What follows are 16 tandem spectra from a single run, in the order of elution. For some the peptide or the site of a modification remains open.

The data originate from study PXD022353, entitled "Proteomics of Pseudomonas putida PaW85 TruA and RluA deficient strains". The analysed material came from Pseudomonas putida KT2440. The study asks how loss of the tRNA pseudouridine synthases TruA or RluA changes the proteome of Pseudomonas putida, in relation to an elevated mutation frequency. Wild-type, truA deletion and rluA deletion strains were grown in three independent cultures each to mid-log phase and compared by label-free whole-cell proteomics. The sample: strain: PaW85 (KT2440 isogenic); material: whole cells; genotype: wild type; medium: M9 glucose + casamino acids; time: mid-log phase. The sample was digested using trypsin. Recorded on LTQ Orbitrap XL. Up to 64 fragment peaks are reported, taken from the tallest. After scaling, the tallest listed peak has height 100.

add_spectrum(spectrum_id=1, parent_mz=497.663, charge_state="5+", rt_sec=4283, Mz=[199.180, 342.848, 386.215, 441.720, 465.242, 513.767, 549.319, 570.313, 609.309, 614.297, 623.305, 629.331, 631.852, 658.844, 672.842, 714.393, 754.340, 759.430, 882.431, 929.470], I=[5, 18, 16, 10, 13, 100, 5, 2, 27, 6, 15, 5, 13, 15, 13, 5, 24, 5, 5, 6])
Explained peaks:
y10³⁺ 342.85
y3 386.22
y9²⁺ 465.24
y10²⁺ 513.77
y11²⁺ 570.31
b12-H2O²⁺ 614.30
b12²⁺ 623.31
b13²⁺ 672.84
y6 714.39
y9 929.47
Interpretation: RSEEESKTAGGIVLPGSAAEKPNR isolated at M+1 (strong, 90%)
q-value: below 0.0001 | Protein: Co-chaperonin GroES (groES, Q88N56) | Protein positions: 14-37 | Residues whose order the peaks leave open: R1-I12, G16-A18, A19-K21, P22-R24

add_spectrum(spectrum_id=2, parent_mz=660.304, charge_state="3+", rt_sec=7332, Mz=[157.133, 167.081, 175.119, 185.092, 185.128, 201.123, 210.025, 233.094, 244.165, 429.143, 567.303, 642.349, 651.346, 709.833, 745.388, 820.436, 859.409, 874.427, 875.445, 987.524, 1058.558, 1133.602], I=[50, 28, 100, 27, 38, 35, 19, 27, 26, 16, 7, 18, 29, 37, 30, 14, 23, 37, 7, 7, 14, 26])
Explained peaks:
internal AL-CO 157.13
y1 175.12
internal AL 185.13
a2 233.09
b4-H2O 429.14
y13²⁺ 709.83
y7 745.39
y16²⁺ 859.41
y8 874.43
y9 987.52
y10 1058.56
Interpretation: EMADLC[Carbamidomethyl]EAALEGNAEKAR isolated at M+1 (strong, 90%)
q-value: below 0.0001 | Protein: 4-hydroxy-tetrahydrodipicolinate synthase (dapA, Q88NH2) | Protein positions: 216-233 | Residues whose order the peaks leave open: E1-M2, A3-L5, C6-A8, G12-A17

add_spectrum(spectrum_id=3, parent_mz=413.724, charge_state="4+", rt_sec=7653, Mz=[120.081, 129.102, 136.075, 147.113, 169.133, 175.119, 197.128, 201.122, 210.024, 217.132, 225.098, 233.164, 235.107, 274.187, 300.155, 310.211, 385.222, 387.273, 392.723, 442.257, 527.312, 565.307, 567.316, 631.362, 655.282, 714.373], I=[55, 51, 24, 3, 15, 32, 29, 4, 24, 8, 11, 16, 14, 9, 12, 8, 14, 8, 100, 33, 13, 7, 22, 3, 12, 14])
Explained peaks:
F immonium 120.08
internal VP-CO 169.13
y1 175.12
internal VP 197.13
b2 225.10
internal EGI 300.16
internal IVP 310.21
y6²⁺ 392.72
y7²⁺ 442.26
y9²⁺ 527.31
b6 655.28
Interpretation: SHPFEGIVPNLERR isolated at M+1 (strong, 90%)
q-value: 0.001 | Protein: UvrABC system protein A (uvrA, Q88QK7) | Protein positions: 370-383 | Residues whose order the peaks leave open: S1-H2, P3-E5, P9-R13

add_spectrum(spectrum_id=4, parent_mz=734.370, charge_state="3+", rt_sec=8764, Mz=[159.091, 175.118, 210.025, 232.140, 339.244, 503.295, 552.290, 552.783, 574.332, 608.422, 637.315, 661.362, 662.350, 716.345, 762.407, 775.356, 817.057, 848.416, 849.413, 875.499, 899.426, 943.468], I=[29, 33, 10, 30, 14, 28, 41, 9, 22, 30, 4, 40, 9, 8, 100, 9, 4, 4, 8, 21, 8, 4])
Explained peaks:
W immonium 159.09
y1 175.12
y2 232.14
y5 503.30
y6 574.33
y7 661.36
y8 762.41
b16²⁺ 849.41
y9 875.50
Interpretation: LKTGYSSADESWLTSATVAGR isolated at M+1 (strong, 90%)
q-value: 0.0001 | Protein: Outer membrane heme receptor (PP_1006, Q88P47) | Protein positions: 278-298 | Residues whose order the peaks leave open: L1-W12, T17-A19

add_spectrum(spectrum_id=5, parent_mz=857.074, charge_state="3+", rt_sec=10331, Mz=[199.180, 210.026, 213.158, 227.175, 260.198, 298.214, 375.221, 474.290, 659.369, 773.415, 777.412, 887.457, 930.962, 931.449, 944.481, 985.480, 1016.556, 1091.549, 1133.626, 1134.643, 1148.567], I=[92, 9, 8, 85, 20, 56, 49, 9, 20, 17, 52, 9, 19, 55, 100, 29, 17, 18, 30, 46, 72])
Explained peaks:
a2 199.18
b2 227.18
y2 260.20
b3 298.21
y3 375.22
y4 474.29
y6 659.37
y7 773.42
y8 887.46
y9 944.48
b10 985.48
y10 1091.55
y11 1148.57
Interpretation: LIAVDADTGEFC[Carbamidomethyl]QGFGNNGQVDLK isolated at M+1 (very strong, 99%)
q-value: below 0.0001 | Protein: Quinate dehydrogenase (Quinone) (quiA, Q88GZ6) | Protein positions: 311-334 | Residues whose order the peaks leave open: V4-E10, F11-Q13, G19-Q20, L23-K24

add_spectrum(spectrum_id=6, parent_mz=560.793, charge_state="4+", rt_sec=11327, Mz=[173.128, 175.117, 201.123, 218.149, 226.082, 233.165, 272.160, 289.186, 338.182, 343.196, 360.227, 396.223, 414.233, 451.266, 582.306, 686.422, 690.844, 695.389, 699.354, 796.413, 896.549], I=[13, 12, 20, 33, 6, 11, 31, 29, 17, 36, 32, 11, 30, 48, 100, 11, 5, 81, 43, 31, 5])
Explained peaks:
y1 175.12
y2 338.18
y3 451.27
y4 582.31
b12-NH3²⁺ 690.84
y5 695.39
b12²⁺ 699.35
b7 796.41
Interpretation: MNRPTPVKPDNFFLMIYR isolated at M+1 (strong, 90%)
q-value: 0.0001 | Protein: Histidine kinase (PP_4910, Q88DB7) | Protein positions: 1-18 | Residues whose order the peaks leave open: M1-V7, K8-F12

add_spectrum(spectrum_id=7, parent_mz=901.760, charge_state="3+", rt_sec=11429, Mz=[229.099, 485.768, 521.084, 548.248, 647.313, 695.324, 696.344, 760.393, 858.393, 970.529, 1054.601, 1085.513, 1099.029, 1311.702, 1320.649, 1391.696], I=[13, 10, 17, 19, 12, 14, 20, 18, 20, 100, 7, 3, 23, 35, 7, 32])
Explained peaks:
y6 695.32
y7 858.39
y9 1085.51
y20²⁺ 1099.03
Interpretation: TTMTAPGSVHTDLAAYNLYFGMGQR isolated at M+1 (weak, 60%) / other (weak, 40%)

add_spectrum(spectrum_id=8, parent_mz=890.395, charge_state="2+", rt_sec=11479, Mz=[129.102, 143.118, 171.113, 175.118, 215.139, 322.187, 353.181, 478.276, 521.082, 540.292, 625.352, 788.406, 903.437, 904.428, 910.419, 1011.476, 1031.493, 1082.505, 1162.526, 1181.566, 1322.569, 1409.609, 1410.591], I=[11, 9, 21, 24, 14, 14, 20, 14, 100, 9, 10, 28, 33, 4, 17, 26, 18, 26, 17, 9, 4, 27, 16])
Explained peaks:
y1 175.12
a2 215.14
y2 322.19
b3-H2O 353.18
y4 478.28
y5 625.35
y6 788.41
y7 903.44
y8 1031.49
y9 1162.53
y10 1322.57
y11 1409.61
Interpretation: ELQSC[Carbamidomethyl]MQN[Deamidated]YFGVFR (very strong, 98%)
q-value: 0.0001 | Protein: Succinate dehydrogenase flavoprotein subunit (sdhA, Q88FA7) | Protein positions: 464-477 | Residues whose order the peaks leave open: E1-Q3, G11-V12

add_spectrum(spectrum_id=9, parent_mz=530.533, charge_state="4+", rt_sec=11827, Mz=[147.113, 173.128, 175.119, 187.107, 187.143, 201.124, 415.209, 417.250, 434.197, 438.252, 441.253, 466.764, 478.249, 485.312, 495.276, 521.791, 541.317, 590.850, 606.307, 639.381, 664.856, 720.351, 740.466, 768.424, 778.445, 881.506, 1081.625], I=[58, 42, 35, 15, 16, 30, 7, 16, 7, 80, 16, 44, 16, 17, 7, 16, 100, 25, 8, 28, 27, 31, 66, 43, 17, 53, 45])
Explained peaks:
y1 147.11
internal SL-CO 173.13
internal VS 187.11
y3²⁺ 187.14
internal SL 201.12
b7²⁺ 434.20
y7²⁺ 441.25
b4 478.25
y9²⁺ 541.32
y10²⁺ 590.85
b5 606.31
y5 639.38
b6 720.35
y6 768.42
y7 881.51
y9 1081.63
Interpretation: KAMFQNM[Oxidation]AVSLIEHELIK isolated at M+1 (very strong, 99%)
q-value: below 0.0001 | Protein: Large ribosomal subunit protein bL17 (rplQ, Q88QL0) | Protein positions: 18-35 | Residues whose order the peaks leave open: K1-F4, S10-L11, H14-E15

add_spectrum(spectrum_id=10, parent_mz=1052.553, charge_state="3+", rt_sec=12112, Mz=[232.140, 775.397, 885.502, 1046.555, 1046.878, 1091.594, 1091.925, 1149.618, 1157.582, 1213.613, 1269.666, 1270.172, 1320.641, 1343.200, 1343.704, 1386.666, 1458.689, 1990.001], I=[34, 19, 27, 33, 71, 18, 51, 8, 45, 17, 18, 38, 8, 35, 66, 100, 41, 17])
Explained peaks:
y2 232.14
b16²⁺ 885.50
p-H2O³⁺ 1046.56
p-NH3³⁺ 1046.88
y23²⁺ 1269.67
y23²⁺ M+1 1270.17
y24²⁺ 1343.20
y24²⁺ M+1 1343.70
y12 1386.67
Interpretation: EKNVFLQLNADKIAGKPENIVENMIN[Deamidated]GR (weak, 55%) / other (weak, 45%)

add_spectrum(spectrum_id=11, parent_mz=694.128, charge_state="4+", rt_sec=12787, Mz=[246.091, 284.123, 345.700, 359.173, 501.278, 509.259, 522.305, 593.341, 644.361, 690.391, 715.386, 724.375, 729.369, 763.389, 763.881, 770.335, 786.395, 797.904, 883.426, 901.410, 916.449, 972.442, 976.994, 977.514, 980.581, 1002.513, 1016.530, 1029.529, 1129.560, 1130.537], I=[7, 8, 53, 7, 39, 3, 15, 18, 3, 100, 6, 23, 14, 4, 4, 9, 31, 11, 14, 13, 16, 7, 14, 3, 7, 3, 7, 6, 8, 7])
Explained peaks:
y6²⁺ 345.70
y4 522.31
y5 593.34
y6 690.39
b19-NH3²⁺ 976.99
Interpretation: QMLLDAHAADIIHTPVVSGIPASFLR isolated at M+1 (weak, 60%) / other (weak, 40%)

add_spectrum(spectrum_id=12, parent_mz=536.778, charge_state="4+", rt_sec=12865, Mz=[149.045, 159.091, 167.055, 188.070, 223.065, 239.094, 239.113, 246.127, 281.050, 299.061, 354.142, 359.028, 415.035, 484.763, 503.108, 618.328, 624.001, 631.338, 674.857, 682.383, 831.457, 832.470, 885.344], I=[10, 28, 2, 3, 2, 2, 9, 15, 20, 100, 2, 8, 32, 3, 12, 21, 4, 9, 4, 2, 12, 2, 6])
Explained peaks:
a2 246.13
y8²⁺ 484.76
y16³⁺ 624.00
y5 631.34
y12²⁺ 682.38
y7 831.46
Interpretation: C[Carbamidomethyl]LDDYLKGPLHSLDLLRD isolated at M+1 (strong, 90%)
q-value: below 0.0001 | Protein: Phosphatase NudJ (nudJ, Q88FS0) | Protein positions: 129-146 | Residues whose order the peaks leave open: C1-L2, D3-L6, K7-L10, S12-L13, D14-D18

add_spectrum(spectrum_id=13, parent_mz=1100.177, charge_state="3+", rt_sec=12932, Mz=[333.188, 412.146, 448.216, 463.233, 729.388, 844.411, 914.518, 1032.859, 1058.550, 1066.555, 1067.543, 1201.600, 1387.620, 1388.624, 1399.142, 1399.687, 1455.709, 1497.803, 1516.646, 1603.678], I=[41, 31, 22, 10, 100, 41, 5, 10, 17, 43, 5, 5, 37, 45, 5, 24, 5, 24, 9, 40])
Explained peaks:
y3 333.19
b5-NH3 412.15
y4 448.22
y7 729.39
y8 844.41
y13 1387.62
y13 M+1 1388.62
y14 1516.65
y15 1603.68
Interpretation: AGNGEPGGGSITAFYTVLSEGDDQQDPIADSAR isolated at M+3 (weak, 50%) / AGN[Deamidated]GEPGGGSITAFYTVLSEGDDQQDPIADSAR isolated at M+2 (very weak, 10%) / other (weak, 40%)
The 1 Da shift has two readings: isotope or deamidation.

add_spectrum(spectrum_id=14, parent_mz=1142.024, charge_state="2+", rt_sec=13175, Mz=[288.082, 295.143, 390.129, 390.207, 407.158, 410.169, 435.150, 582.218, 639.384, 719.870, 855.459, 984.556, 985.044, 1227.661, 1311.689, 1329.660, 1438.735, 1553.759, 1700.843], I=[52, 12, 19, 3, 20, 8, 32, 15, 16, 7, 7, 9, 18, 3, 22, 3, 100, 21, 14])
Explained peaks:
b3 288.08
internal FF 295.14
a4 407.16
internal DFF 410.17
b4 435.15
b5 582.22
y5 639.38
y12²⁺ 719.87
y7 855.46
y12 1438.74
y13 1553.76
y14 1700.84
Interpretation: DGDFFFDPNMQLTDHLELK isolated at M+1 (strong, 90%)
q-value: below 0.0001 | Protein: Uncharacterized protein (PP_1958, Q88LH4) | Protein positions: 205-223 | Residues whose order the peaks leave open: D1-D3, P8-L12, T13-D14, H15-K19

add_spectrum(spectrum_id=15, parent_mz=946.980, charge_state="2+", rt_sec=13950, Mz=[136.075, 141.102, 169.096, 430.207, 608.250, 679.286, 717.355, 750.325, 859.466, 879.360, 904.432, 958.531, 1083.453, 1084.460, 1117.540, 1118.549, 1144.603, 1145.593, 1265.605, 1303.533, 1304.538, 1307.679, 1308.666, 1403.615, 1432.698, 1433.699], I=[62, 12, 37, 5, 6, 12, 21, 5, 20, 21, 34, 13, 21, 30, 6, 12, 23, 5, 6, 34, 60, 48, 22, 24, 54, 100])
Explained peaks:
Y immonium 136.08
y8 859.47
y9 958.53
y10 1144.60
y11 1307.68
Interpretation: GEEGLVYWVATNDLIGR isolated at M+1 (strong, 90%)
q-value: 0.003 | Protein: Lipoprotein (PP_4961, Q88D66) | Protein positions: 88-104 | Residues whose order the peaks leave open: G1-V6, A10-R17

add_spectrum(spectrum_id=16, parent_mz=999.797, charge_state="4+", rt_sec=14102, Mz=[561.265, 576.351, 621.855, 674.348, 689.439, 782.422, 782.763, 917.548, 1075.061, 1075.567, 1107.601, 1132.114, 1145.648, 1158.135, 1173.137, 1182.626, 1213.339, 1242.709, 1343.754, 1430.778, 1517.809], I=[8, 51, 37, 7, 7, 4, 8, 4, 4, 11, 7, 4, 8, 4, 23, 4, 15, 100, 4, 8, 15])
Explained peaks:
b6 561.27
y5 576.35
y11²⁺ 621.86
b7 674.35
y6 689.44
y8 917.55
b22²⁺ 1075.06
b22²⁺ M+1 1075.57
y10 1145.65
b24-H2O²⁺ 1173.14
y11 1242.71
y12 1343.75
y13 1430.78
y14 1517.81
Interpretation: AGEVGFIIASIKDIHGAPVGDTLTLSSTPEVEVLPGFKK isolated at M+3 (strong, 90%)
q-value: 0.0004 | Protein: Elongation factor 4 (lepA, Q88MY7) | Protein positions: 255-293 | Residues whose order the peaks leave open: A1-F6, I8-T22, L23-L25, E30-V31, E32-V33, P35-K39